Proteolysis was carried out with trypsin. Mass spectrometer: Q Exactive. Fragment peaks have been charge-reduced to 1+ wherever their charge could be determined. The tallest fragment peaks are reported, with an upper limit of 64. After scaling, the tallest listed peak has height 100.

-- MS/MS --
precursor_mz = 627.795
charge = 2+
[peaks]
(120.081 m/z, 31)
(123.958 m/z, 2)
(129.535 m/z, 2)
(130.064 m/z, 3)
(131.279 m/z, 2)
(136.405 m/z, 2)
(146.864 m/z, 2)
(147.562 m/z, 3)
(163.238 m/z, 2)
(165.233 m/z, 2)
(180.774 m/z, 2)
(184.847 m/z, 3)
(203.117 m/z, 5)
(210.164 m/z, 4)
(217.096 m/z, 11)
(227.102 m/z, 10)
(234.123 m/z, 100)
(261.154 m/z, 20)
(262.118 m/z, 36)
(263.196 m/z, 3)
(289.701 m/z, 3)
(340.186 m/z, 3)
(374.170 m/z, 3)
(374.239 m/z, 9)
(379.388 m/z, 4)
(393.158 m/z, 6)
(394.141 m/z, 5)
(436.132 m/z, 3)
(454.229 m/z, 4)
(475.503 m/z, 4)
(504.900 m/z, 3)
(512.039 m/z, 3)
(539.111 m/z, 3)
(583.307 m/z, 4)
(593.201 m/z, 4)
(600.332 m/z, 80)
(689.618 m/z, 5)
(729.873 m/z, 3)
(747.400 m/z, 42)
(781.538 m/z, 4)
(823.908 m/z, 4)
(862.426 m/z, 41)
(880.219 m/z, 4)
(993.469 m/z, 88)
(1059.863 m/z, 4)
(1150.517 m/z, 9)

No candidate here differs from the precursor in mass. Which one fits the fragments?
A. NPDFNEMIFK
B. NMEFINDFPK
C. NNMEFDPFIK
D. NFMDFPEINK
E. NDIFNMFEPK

D - NFMDFPEINK. The b and y ions that match come to 0 for A, 0 for B, 0 for C, 8 for D and 0 for E.

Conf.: 99%
Marked peaks: 120.08 is imm(F), 227.10 is internal PE, 234.12 is a2, 261.15 is y2, 262.12 is b2, 340.19 is internal PEI, 374.17 is internal FPE, 374.24 is y3, 393.16 is b3, 394.14 is internal FMD, 454.23 is internal PEIN, 583.31 is y5-NH3, 600.33 is y5, 747.40 is y6, 862.43 is y7, 993.47 is y8